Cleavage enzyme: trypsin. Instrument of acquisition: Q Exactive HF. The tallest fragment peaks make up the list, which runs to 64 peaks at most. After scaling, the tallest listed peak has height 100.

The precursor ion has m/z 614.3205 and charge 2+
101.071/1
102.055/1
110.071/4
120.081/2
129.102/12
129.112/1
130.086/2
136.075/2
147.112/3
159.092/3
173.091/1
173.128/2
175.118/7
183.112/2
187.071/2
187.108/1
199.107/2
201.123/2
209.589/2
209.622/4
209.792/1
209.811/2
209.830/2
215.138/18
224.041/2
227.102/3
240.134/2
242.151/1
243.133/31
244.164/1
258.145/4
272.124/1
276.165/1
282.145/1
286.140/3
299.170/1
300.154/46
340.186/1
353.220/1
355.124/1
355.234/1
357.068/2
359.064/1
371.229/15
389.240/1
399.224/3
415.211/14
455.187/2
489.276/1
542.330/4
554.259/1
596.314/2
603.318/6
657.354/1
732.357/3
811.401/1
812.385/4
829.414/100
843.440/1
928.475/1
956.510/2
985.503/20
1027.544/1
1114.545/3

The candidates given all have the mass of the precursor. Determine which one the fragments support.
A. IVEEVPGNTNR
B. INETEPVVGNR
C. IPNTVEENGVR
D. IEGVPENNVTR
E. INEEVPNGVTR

Answer D: IEGVPENNVTR.

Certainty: 99%
Ions assigned: 175.118 y1, 276.165 y2, 489.276 y4, 603.318 y5, 732.357 y6, 829.414 y7, 415.211 y7++, 928.475 y8, 985.503 y9, 1114.545 y10, 243.133 b2, 300.154 b3, 399.224 b4, 811.401 y7-H2O, 812.385 y7-NH3, 282.145 b3-H2O, 215.138 a2, 371.229 a4, 173.128 internal VT-CO, 183.112 internal VT-H2O, 187.071 internal EG, 199.107 internal PE-CO, 201.123 internal VT, 227.102 internal PE, 286.140 internal EGV, 455.187 internal PENN, 102.055 imm. E, 129.112 imm. R